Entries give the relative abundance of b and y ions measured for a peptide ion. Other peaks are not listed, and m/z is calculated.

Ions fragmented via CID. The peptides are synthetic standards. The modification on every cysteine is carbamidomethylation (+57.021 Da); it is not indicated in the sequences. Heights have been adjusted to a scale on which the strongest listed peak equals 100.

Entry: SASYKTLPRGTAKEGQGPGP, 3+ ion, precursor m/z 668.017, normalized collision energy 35
246.108 : 3 [b3]
269.137 : 1 [b5^2]
270.145 : 7 [y3]
327.166 : 4 [y4]
376.203 : 1 [b7^2]
385.196 : 1 [y8^2]
409.172 : 2 [b4]
424.729 : 1 [b8^2]
455.225 : 1 [y5]
471.238 : 1 [y10^2]
502.780 : 5 [b9^2]
512.246 : 2 [y6]
531.291 : 1 [b10^2]
537.267 : 2 [b5]
577.799 : 1 [y12^2]
581.814 : 2 [b11^2]
626.326 : 21 [y13^2]
638.314 : 4 [b6]
641.289 : 1 [y7]
681.380 : 3 [b13^2]
682.868 : 8 [y14^2]
733.392 : 100 [y15^2]
745.902 : 4 [b14^2]
751.398 : 4 [b7]
769.384 : 1 [y8]
774.412 : 4 [b15^2]
797.439 : 61 [y16^2]
838.442 : 16 [b16^2]
840.421 : 2 [y9]
848.451 : 1 [b8]
866.952 : 25 [b17^2]
878.971 : 33 [y17^2]
915.479 : 1 [b18^2]
922.487 : 41 [y18^2]
941.469 : 1 [y10]
943.990 : 9 [b19^2]
958.005 : 1 [y19^2]
998.490 : 4 [y11]
1004.552 : 1 [b9]
1061.574 : 1 [b10]
1154.591 : 1 [y12]
1162.621 : 1 [b11]
1233.659 : 1 [b12]
1251.644 : 1 [y13]
1361.754 : 1 [b13]
1364.728 : 1 [y14]
1465.776 : 1 [y15]
1547.818 : 1 [b15]
1593.871 : 1 [y16]

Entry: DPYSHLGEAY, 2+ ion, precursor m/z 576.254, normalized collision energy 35
182.081 : 35 [y1]
213.087 : 6 [b2]
253.118 : 31 [y2]
357.166 : 1 [b6^2]
376.150 : 13 [b3]
382.161 : 2 [y3]
385.677 : 1 [b7^2]
439.182 : 4 [y4]
450.198 : 10 [b8^2]
463.182 : 7 [b4]
470.214 : 25 [y8^2]
485.717 : 90 [b9^2]
518.740 : 20 [y9^2]
552.266 : 11 [y5]
600.241 : 9 [b5]
689.325 : 8 [y6]
713.325 : 14 [b6]
770.347 : 9 [b7]
776.357 : 27 [y7]
899.389 : 59 [b8]
939.421 : 21 [y8]
970.427 : 100 [b9]
1036.473 : 1 [y9]

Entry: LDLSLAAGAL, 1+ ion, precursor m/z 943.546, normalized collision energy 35
331.198 : 1 [y4]
342.202 : 2 [b3]
402.235 : 5 [y5]
429.234 : 2 [b4]
515.319 : 3 [y6]
542.318 : 3 [b5]
602.351 : 14 [y7]
613.356 : 13 [b6]
684.393 : 23 [b7]
715.435 : 4 [y8]
741.414 : 18 [b8]
812.451 : 100 [b9]
830.462 : 4 [y9]

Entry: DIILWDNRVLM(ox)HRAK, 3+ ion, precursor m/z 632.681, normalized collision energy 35
218.150 : 1 [y2]
229.118 : 10 [b2]
256.159 : 1 [y4^2]
329.676 : 1 [y5^2]
342.202 : 15 [b3]
374.251 : 1 [y3]
386.218 : 1 [y6^2]
435.753 : 1 [y7^2]
455.286 : 5 [b4]
511.310 : 2 [y4]
513.772 : 3 [b8^2]
513.803 : 3 [y8^2]
563.306 : 1 [b9^2]
619.848 : 4 [b10^2]
641.366 : 2 [b5]
658.345 : 5 [y5]
693.366 : 1 [b11^2]
721.378 : 94 [y11^2]
756.393 : 1 [b6]
761.895 : 1 [b12^2]
771.429 : 4 [y6]
777.920 : 100 [y12^2]
834.462 : 74 [y13^2]
870.436 : 1 [b7]
870.498 : 1 [y7]
875.464 : 4 [b14^2]
1026.537 : 1 [b8]
1026.599 : 1 [y8]
1125.605 : 1 [b9]
1238.689 : 1 [b10]
1385.725 : 1 [b11]

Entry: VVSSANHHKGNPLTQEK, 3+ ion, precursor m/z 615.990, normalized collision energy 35
199.144 : 2 [b2]
253.134 : 1 [y4^2]
276.155 : 1 [y2]
286.176 : 1 [b3]
348.177 : 1 [b7^2]
358.203 : 1 [y6^2]
373.208 : 1 [b4]
404.214 : 1 [y3]
415.224 : 1 [y7^2]
416.707 : 1 [b8^2]
444.245 : 1 [b5]
480.754 : 3 [b9^2]
505.262 : 1 [y4]
507.783 : 3 [y9^2]
509.265 : 2 [b10^2]
558.288 : 2 [b6]
566.286 : 3 [b11^2]
576.312 : 3 [y10^2]
644.841 : 1 [y11^2]
671.355 : 1 [b13^2]
695.347 : 1 [b7]
701.863 : 2 [y12^2]
715.398 : 4 [y6]
721.879 : 1 [b14^2]
737.381 : 4 [y13^2]
780.898 : 8 [y14^2]
785.908 : 2 [b15^2]
824.414 : 100 [y15^2]
829.441 : 2 [y7]
832.406 : 1 [b8]
850.429 : 4 [b16^2]
873.948 : 6 [y16^2]
886.463 : 4 [y8]
960.501 : 1 [b9]
1014.558 : 1 [y9]
1017.522 : 1 [b10]
1131.565 : 1 [b11]
1151.617 : 1 [y10]
1228.618 : 1 [b12]

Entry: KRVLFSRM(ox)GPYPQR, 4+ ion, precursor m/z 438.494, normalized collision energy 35
128.762 : 1 [b3^3]
143.105 : 1 [b2^2]
152.092 : 1 [y2^2]
175.119 : 3 [y1]
192.640 : 1 [b3^2]
200.619 : 24 [y3^2]
215.480 : 1 [b5^3]
244.490 : 1 [b6^3]
249.182 : 1 [b4^2]
282.150 : 1 [y4^2]
285.203 : 1 [b2]
296.524 : 1 [b7^3]
303.178 : 10 [y2]
330.677 : 1 [y5^2]
340.840 : 1 [y8^3]
345.536 : 1 [b8^3]
359.188 : 30 [y6^2]
364.543 : 3 [b9^3]
366.232 : 3 [b6^2]
369.850 : 3 [y9^3]
384.272 : 2 [b3]
396.894 : 6 [b10^3]
400.230 : 100 [y3]
432.705 : 41 [y7^2]
444.282 : 1 [b7^2]
451.248 : 8 [b11^3]
489.591 : 1 [y12^3]
497.356 : 3 [b4]
510.756 : 3 [y8^2]
546.311 : 14 [b9^2]
554.272 : 18 [y9^2]
563.294 : 4 [y4]
594.837 : 1 [b10^2]
627.806 : 10 [y10^2]
644.424 : 2 [b5]
660.346 : 1 [y5]
676.369 : 11 [b11^2]
684.348 : 1 [y11^2]
717.368 : 1 [y6]
731.456 : 1 [b6]
733.882 : 1 [y12^2]
864.403 : 1 [y7]

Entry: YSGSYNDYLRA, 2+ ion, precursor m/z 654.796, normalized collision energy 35
246.156 : 31 [y2]
251.103 : 29 [b2]
308.124 : 3 [b3]
359.240 : 31 [y3]
376.190 : 1 [y6^2]
395.156 : 15 [b4]
457.722 : 3 [y7^2]
501.238 : 1 [y8^2]
522.303 : 49 [y4]
529.749 : 22 [y9^2]
558.219 : 11 [b5]
573.265 : 22 [y10^2]
610.273 : 63 [b10^2]
637.330 : 68 [y5]
672.262 : 7 [b6]
751.373 : 78 [y6]
787.289 : 13 [b7]
914.437 : 59 [y7]
950.353 : 3 [b8]
1001.469 : 20 [y8]
1058.490 : 100 [y9]
1063.437 : 11 [b9]
1145.522 : 17 [y10]